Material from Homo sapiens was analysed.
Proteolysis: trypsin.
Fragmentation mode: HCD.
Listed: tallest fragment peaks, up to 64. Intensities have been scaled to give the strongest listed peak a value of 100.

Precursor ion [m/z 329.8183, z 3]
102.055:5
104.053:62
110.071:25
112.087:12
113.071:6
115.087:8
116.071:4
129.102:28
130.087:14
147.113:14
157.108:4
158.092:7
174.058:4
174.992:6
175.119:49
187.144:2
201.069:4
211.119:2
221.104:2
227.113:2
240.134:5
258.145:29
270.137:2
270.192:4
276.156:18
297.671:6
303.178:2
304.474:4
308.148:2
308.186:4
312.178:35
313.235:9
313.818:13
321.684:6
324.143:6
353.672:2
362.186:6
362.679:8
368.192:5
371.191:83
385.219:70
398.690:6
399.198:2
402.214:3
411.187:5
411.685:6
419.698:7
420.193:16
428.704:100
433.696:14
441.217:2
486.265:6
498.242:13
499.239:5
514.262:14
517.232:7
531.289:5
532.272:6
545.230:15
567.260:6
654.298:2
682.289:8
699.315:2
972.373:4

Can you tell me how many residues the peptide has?
Residues: 8.

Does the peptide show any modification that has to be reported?
Modifications to report: none.

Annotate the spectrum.
m/z 175.119: y1 +R
m/z 312.178: y2 +H
m/z 441.217: y3 +E
m/z 498.242: y4 +G
m/z 371.191: y6^2 +SR
m/z 428.704: y7^2 +D
m/z 157.108: y1-H2O
m/z 158.092: y1-NH3
m/z 362.186: y6-H2O^2
m/z 362.679: y6-NH3^2
m/z 419.698: y7-H2O^2
m/z 420.193: y7-NH3^2
m/z 324.143: p-NH3^3
m/z 102.055: immonium E
m/z 104.053: immonium M
m/z 110.071: immonium H
m/z 112.087: immonium R-NH3

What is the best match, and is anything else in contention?
MDSRGEHR
Confidence in the match: very strong